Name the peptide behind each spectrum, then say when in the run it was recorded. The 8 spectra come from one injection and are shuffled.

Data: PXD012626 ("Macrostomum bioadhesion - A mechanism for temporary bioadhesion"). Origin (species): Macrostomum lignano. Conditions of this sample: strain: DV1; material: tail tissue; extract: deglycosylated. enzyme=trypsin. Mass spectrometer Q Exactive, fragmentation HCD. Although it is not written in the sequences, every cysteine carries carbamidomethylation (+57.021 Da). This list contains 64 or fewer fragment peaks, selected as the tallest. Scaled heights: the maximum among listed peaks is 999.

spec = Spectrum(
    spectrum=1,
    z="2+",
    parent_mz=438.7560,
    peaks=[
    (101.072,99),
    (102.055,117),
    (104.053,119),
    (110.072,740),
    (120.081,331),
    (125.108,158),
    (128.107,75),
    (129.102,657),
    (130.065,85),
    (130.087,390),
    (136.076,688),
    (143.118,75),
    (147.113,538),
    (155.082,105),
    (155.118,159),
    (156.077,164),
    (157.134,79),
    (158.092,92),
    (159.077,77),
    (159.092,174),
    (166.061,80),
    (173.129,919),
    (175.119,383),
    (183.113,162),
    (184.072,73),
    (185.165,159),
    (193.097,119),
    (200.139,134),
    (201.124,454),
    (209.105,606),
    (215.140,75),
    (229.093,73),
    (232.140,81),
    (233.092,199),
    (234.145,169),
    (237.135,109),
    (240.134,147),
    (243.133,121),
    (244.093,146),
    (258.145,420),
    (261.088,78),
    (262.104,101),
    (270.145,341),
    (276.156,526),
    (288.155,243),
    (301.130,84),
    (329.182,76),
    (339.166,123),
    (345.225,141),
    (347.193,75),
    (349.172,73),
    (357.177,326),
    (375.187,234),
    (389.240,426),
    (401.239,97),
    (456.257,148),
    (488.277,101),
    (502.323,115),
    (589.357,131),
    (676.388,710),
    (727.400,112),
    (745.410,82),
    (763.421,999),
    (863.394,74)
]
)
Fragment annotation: [(147.11, "y_1"), (276.16, "y_2"), (389.24, "y_3"), (502.32, "y_4"), (589.36, "y_5"), (676.39, "y_6"), (763.42, "y_7"), (201.12, "b_2"), (288.16, "b_3"), (375.19, "b_4"), (129.10, "y_1-H2O"), (130.09, "y_1-NH3"), (258.15, "y_2-H2O"), (745.41, "y_7-H2O"), (183.11, "b_2-H2O"), (270.15, "b_3-H2O"), (357.18, "b_4-H2O"), (173.13, "a_2"), (347.19, "a_4"), (215.14, "int IE-CO"), (243.13, "int IE"), (244.09, "int SSS-H2O"), (262.10, "int SSS"), (401.24, "int SSLI"), (102.06, "imm(E)")]
Possible peptides: {"LSSSLIEK": "confident, 99%"}
tR = 28.1 min

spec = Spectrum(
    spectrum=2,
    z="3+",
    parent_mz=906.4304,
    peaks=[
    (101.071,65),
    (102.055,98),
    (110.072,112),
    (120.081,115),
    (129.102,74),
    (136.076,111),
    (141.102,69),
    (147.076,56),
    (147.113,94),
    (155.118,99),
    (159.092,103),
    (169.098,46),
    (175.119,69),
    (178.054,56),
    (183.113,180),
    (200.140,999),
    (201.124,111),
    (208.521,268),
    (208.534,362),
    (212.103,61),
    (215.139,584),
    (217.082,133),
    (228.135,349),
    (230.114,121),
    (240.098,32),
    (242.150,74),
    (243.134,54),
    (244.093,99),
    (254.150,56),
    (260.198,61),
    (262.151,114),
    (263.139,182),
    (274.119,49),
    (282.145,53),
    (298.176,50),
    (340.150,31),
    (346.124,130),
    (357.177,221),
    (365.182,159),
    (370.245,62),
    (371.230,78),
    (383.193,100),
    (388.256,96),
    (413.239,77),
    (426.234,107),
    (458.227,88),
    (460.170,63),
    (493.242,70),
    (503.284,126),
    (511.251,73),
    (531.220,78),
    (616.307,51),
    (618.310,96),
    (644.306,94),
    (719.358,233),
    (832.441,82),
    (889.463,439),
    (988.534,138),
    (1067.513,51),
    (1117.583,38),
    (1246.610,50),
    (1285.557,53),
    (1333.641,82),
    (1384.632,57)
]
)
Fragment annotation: [(147.11, "y_1"), (260.20, "y_2"), (388.26, "y_3"), (503.28, "y_4"), (618.31, "y_5"), (719.36, "y_6"), (832.44, "y_7"), (889.46, "y_8"), (988.53, "y_9"), (1117.58, "y_10"), (1246.61, "y_11"), (1333.64, "y_12"), (228.14, "b_2"), (357.18, "b_3"), (1285.56, "b_10"), (1384.63, "b_11"), (129.10, "y_1-H2O"), (370.25, "y_3-H2O"), (371.23, "y_3-NH3"), (340.15, "b_3-NH3"), (200.14, "a_2"), (215.14, "int LT"), (217.08, "int SE"), (242.15, "int QI"), (243.13, "int IE"), (244.09, "int DQ"), (346.12, "int SEE"), (460.17, "int TDDQ"), (531.22, "int IEQC"), (101.07, "imm(Q)"), (102.06, "imm(E)"), (110.07, "imm(H)"), (120.08, "imm(F)")]
Possible peptides: {"NIEQCLEHFNVSEEVGLTDDQIK": "confident, 99%"}
tR = 52.0 min

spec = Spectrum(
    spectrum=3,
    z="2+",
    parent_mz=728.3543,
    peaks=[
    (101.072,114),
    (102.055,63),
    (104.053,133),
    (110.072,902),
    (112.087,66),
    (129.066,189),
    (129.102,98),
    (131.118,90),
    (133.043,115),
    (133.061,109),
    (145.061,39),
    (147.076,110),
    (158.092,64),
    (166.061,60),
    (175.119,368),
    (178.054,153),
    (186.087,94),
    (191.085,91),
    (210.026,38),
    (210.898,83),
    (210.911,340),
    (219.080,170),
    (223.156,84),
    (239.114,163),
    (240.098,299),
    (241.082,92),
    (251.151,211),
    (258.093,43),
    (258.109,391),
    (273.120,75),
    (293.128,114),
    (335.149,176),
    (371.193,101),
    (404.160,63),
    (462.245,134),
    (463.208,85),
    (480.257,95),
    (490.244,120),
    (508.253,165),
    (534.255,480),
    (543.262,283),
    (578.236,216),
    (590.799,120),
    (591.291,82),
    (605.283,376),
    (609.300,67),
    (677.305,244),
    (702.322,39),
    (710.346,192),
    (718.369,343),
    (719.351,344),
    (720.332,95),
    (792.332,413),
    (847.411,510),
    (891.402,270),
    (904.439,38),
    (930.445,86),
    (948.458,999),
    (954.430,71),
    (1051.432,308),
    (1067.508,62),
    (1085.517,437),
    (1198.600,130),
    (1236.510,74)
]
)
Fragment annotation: [(175.12, "y_1"), (463.21, "y_3"), (605.28, "y_5"), (718.37, "y_6"), (847.41, "y_7"), (948.46, "y_8"), (1085.52, "y_9"), (543.26, "y_9^2"), (1198.60, "y_10"), (258.11, "b_2"), (371.19, "b_3"), (508.25, "b_4"), (609.30, "b_5"), (158.09, "y_1-NH3"), (930.45, "y_8-H2O"), (1067.51, "y_9-H2O"), (590.80, "y_10-H2O^2"), (240.10, "b_2-H2O"), (241.08, "b_2-NH3"), (490.24, "b_4-H2O"), (591.29, "b_5-H2O"), (720.33, "b_6-H2O"), (102.06, "a_1"), (480.26, "a_4"), (719.35, "precursor-H2O^2"), (223.16, "int LH-CO"), (239.11, "int HT"), (251.15, "int LH"), (101.07, "imm(Q)"), (110.07, "imm(H)"), (112.09, "imm(R-NH3)"), (133.04, "imm(C(cam))")]
Possible peptides: {"EQLHTEIAACQR": "confident, 99%"}
tR = 23.7 min

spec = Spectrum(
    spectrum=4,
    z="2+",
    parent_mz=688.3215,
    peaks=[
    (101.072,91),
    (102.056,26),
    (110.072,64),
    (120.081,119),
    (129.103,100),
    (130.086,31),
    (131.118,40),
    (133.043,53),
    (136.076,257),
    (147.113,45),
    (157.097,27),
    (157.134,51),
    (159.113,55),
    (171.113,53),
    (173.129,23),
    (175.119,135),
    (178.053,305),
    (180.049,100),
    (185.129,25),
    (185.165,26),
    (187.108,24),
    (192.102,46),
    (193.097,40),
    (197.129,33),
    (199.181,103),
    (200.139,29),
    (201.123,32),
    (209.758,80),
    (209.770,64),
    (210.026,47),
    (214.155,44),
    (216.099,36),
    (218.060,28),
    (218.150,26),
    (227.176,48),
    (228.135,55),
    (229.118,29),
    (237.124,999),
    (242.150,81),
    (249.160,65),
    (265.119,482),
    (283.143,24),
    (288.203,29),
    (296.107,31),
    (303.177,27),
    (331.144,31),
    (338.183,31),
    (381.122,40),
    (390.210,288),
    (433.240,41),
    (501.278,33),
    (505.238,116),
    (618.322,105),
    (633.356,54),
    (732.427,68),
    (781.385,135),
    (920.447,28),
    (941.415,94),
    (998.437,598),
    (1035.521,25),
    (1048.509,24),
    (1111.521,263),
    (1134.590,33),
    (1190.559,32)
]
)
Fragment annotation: [(175.12, "y_1"), (303.18, "y_3"), (390.21, "y_4"), (505.24, "y_5"), (618.32, "y_6"), (781.39, "y_7"), (941.42, "y_8"), (998.44, "y_9"), (1111.52, "y_10"), (265.12, "b_2"), (237.12, "a_2"), (171.11, "int IG"), (201.12, "int ID-CO"), (216.10, "int SGA"), (218.06, "int GC"), (229.12, "int ID"), (331.14, "int IGC"), (381.12, "int GCY"), (133.04, "imm(C(cam))"), (136.08, "imm(Y)")]
Possible peptides: {"TYIGCYIDSGAR": "confident, 99%"}
tR = 38.1 min

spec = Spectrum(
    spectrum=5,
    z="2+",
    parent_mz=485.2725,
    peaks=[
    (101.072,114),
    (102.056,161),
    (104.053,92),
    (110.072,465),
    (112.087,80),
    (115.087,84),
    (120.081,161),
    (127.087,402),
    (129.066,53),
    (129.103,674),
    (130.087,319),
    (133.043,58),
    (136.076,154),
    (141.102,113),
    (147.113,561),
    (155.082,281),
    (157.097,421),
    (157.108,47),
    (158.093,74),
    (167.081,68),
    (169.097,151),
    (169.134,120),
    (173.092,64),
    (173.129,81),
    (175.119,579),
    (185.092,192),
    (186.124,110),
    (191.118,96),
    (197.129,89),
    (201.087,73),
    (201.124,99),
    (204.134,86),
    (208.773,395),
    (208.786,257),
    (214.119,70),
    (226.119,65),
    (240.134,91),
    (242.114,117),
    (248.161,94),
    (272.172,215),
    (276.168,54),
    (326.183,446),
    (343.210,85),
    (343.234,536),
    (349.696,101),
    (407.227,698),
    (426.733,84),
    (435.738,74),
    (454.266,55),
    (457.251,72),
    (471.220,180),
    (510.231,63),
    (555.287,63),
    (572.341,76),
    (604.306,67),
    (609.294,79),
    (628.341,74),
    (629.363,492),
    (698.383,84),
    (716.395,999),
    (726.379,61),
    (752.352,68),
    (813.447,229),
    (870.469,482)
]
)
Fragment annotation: [(147.11, "y_1"), (343.23, "y_3"), (572.34, "y_5"), (629.36, "y_6"), (716.40, "y_7"), (813.45, "y_8"), (407.23, "y_8^2"), (870.47, "y_9"), (435.74, "y_9^2"), (157.10, "b_2"), (130.09, "y_1-NH3"), (454.27, "y_4-NH3"), (698.38, "y_7-H2O"), (349.70, "y_7-H2O^2"), (426.73, "y_9-H2O^2"), (609.29, "b_7-H2O"), (129.10, "a_2"), (127.09, "int GP-CO"), (155.08, "int GP"), (167.08, "int PS-H2O"), (169.13, "int PV-CO"), (185.09, "int PS"), (197.13, "int PV"), (226.12, "int QP"), (242.11, "int GPS"), (471.22, "int PSGTQ"), (101.07, "imm(Q)")]
Possible peptides: {"VGPSGTQPVK": "confident, 99%"}
tR = 18.9 min

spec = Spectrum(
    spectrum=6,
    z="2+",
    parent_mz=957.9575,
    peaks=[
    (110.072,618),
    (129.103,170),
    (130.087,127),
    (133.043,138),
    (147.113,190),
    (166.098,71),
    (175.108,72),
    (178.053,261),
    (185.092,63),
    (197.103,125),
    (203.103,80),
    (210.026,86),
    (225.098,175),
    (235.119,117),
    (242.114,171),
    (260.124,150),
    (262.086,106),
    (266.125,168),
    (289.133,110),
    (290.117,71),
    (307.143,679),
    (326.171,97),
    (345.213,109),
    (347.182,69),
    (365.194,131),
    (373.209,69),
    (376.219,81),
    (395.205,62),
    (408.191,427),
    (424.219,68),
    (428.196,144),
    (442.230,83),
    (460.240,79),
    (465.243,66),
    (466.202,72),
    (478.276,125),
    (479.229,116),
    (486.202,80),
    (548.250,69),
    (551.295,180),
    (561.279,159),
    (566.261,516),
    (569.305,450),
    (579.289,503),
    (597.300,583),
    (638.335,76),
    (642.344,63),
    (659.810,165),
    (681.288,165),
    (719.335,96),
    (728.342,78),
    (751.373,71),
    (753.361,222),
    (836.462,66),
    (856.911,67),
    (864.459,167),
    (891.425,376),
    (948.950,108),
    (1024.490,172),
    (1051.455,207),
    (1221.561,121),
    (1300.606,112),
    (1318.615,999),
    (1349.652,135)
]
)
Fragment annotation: [(147.11, "y_1"), (307.14, "y_2"), (408.19, "y_3"), (479.23, "y_4"), (566.26, "y_5"), (681.29, "y_6"), (891.43, "y_8"), (1051.46, "y_9"), (1221.56, "y_11"), (1318.62, "y_12"), (659.81, "y_12^2"), (728.34, "y_13^2"), (856.91, "y_16^2"), (203.10, "b_2"), (260.12, "b_3"), (373.21, "b_4"), (460.24, "b_5"), (597.30, "b_6"), (751.37, "b_8"), (864.46, "b_9"), (1024.49, "b_10"), (561.28, "b_11^2"), (1349.65, "b_13"), (129.10, "y_1-H2O"), (130.09, "y_1-NH3"), (289.13, "y_2-H2O"), (290.12, "y_2-NH3"), (548.25, "y_5-H2O"), (1300.61, "y_12-H2O"), (719.34, "y_13-H2O^2"), (185.09, "b_2-H2O"), (242.11, "b_3-H2O"), (442.23, "b_5-H2O"), (579.29, "b_6-H2O"), (175.11, "a_2"), (345.21, "a_4"), (569.31, "a_6"), (836.46, "a_9"), (948.95, "precursor-H2O^2"), (197.10, "int SH-CO"), (225.10, "int SH"), (235.12, "int HP"), (262.09, "int TC"), (326.17, "int PLD"), (395.21, "int GLSH"), (428.20, "int PGIC"), (486.20, "int CPLD"), (638.34, "int PGICPL"), (110.07, "imm(H)"), (133.04, "imm(C(cam))")]
Possible peptides: {"TTGLSHPGICPLDSATCK": "confident, 99%"}
tR = 32.4 min

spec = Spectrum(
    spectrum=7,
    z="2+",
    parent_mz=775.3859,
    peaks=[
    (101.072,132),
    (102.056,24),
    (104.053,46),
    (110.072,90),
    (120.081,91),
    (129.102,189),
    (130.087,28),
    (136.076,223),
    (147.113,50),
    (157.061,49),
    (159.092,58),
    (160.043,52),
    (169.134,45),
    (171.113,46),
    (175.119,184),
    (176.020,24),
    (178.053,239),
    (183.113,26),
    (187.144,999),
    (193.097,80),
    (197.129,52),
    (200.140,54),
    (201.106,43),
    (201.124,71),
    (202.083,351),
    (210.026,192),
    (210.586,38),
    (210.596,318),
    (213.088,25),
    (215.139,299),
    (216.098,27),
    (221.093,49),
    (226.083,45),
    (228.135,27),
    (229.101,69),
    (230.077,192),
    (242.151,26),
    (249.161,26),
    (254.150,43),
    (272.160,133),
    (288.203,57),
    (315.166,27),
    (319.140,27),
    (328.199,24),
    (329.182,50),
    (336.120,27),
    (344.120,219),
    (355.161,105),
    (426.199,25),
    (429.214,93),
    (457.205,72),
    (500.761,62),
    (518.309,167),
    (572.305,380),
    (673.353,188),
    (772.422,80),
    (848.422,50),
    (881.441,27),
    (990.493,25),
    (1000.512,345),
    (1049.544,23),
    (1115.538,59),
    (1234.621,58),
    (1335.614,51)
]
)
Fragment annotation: [(147.11, "y_1"), (572.31, "y_5"), (673.35, "y_6"), (772.42, "y_7"), (1000.51, "y_9"), (500.76, "y_9^2"), (1115.54, "y_10"), (1335.61, "y_12"), (215.14, "b_2"), (272.16, "b_3"), (129.10, "y_1-H2O"), (130.09, "y_1-NH3"), (200.14, "y_2-H2O"), (201.12, "y_2-NH3"), (328.20, "y_3-H2O"), (329.18, "y_3-NH3"), (197.13, "b_2-H2O"), (254.15, "b_3-H2O"), (187.14, "a_2"), (171.11, "int IG"), (193.10, "int GY-CO"), (201.11, "int PM-CO"), (213.09, "int DP"), (221.09, "int GY"), (229.10, "int PM"), (336.12, "int GYD"), (355.16, "int PEQ"), (426.20, "int PEQA"), (429.21, "int PMVT"), (101.07, "imm(Q)"), (102.06, "imm(E)"), (104.05, "imm(M)"), (136.08, "imm(Y)")]
Possible peptides: {"TIGYDPMVTPEQAK": "confident, 99%"}
tR = 36.9 min

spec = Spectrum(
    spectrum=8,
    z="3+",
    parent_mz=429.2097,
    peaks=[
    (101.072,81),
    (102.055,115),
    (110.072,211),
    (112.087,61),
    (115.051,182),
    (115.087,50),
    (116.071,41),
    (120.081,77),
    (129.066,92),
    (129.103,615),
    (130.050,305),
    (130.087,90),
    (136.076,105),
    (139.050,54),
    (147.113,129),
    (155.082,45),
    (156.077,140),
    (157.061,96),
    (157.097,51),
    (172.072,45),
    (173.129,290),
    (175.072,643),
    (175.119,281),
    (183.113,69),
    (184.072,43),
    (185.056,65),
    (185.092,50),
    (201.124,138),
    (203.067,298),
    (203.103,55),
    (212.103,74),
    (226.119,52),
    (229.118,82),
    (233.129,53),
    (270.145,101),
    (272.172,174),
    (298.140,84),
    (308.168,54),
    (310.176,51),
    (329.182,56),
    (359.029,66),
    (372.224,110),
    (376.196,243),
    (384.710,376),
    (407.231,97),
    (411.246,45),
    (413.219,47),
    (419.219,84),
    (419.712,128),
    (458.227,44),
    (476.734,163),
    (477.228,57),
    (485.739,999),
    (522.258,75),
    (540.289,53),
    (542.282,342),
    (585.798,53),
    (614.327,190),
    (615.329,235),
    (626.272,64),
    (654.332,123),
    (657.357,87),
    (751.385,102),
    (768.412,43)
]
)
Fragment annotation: [(175.12, "y_1"), (272.17, "y_2"), (768.41, "y_6"), (384.71, "y_6^2"), (485.74, "y_8^2"), (542.28, "y_9^2"), (585.80, "y_10^2"), (203.07, "b_2"), (411.25, "y_3-NH3"), (540.29, "y_4-NH3"), (654.33, "y_5-NH3"), (751.39, "y_6-NH3"), (376.20, "y_6-NH3^2"), (419.22, "y_7-H2O^2"), (419.71, "y_7-NH3^2"), (476.73, "y_8-H2O^2"), (477.23, "y_8-NH3^2"), (185.06, "b_2-H2O"), (298.14, "b_3-H2O"), (175.07, "a_2"), (157.10, "int SP-CO"), (173.13, "int SL-CO"), (183.11, "int SL-H2O"), (185.09, "int SP"), (201.12, "int SL"), (212.10, "int PN"), (229.12, "int LD"), (102.06, "imm(E)"), (112.09, "imm(R-NH3)")]
Possible peptides: {"DSLDSPNERPR": "confident, 99%"}
tR = 19.6 min